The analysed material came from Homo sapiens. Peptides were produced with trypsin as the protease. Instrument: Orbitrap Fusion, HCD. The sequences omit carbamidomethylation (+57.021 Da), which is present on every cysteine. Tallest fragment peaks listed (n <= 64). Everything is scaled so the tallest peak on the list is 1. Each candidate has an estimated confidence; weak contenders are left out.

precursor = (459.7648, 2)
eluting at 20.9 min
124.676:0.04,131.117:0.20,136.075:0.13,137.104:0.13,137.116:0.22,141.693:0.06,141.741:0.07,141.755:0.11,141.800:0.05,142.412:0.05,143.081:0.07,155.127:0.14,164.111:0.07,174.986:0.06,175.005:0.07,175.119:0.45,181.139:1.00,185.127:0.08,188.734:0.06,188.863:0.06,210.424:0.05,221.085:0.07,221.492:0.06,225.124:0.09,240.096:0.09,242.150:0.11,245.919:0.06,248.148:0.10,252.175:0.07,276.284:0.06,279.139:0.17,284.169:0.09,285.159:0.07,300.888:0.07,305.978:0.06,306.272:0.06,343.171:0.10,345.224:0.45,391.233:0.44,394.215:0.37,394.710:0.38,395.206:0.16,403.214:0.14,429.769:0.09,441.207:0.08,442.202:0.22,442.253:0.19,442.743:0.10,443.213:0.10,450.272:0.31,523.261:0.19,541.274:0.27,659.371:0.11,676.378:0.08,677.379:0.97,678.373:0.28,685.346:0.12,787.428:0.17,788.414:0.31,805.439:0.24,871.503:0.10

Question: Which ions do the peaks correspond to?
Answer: 155.127 [y1], 284.169 [y2], 541.274 [y4], 677.379 [y5], 805.439 [y6], 242.150 [b2], 137.116 [y1-H2O], 394.215 [y3-H2O], 395.206 [y3-NH3], 523.261 [y4-H2O], 659.371 [y5-H2O], 787.428 [y6-H2O], 788.414 [y6-NH3], 394.710 [y6-NH3^2], 225.124 [b2-NH3]

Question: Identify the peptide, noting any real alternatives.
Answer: LQK[+8.0142]EQEK[+8.0142] (99%)